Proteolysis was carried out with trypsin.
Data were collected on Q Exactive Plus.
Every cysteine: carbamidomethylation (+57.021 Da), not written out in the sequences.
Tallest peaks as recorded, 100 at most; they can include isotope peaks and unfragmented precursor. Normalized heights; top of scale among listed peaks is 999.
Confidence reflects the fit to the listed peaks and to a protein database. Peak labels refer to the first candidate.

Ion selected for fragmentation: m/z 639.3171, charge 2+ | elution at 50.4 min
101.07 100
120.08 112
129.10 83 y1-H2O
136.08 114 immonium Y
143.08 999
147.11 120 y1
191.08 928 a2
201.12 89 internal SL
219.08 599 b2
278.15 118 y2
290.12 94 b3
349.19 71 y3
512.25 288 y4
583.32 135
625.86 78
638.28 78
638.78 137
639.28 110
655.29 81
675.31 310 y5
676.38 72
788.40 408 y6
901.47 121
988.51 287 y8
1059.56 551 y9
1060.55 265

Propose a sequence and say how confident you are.
1. SMASLLYYAMK 0.99